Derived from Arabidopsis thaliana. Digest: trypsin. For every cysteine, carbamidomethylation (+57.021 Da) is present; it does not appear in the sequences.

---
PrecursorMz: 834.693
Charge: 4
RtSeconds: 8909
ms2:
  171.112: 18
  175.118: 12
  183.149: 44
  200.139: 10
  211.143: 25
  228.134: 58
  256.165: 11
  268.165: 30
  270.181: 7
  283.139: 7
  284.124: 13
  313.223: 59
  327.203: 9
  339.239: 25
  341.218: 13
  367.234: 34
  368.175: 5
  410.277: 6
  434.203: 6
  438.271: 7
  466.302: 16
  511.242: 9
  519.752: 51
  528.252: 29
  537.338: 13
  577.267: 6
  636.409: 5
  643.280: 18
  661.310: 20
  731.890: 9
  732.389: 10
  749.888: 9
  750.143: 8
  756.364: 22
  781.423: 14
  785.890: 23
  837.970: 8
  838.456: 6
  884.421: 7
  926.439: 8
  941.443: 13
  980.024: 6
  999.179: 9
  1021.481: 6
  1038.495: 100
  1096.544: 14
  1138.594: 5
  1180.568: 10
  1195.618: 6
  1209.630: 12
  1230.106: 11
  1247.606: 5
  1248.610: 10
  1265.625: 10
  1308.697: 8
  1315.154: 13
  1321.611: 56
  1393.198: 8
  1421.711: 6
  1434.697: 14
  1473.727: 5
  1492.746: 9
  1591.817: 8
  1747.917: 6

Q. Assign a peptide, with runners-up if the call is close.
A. LGGIPIGVVAVETQTVMHVIPADPGQLDSHER - very high

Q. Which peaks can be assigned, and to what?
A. b2 at 171.112 | y1 at 175.118 | IP-CO internal at 183.149 | a3 at 200.139 | IP internal at 211.143 | b3 at 228.134 | GVV internal at 256.165 | GIP internal at 268.165 | IGV internal at 270.181 | PGQ internal at 283.139 | PAD internal at 284.124 | a4 at 313.223 | GVVA internal at 327.203 | b4 at 341.218 | PIGV internal at 367.234 | VMH internal at 368.175 | a5 at 410.277 | y7-NH3^2 at 434.203 | b5 at 438.271 | PIGVV internal at 466.302 | y9-NH3^2 at 511.242 | y9^2 at 519.752 | y4 at 528.252 | PIGVVA internal at 537.338 | y10^2 at 577.267 | y5 at 643.280 | y12^2 at 661.310 | y6 at 756.364 | y7 at 884.421 | y8 at 941.443 | y28^3 at 999.179 | y9 at 1038.495 | y21^2 at 1180.568 | y22^2 at 1230.106 | y23^2 at 1265.625 | y24^2 at 1315.154 | y12 at 1321.611 | y26^2 at 1393.198 | y13 at 1434.697

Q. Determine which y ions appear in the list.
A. y1, y4, y5, y6, y7, y8, y9, y10, y12, y13, y21, y22, y23, y24, y26 and y28.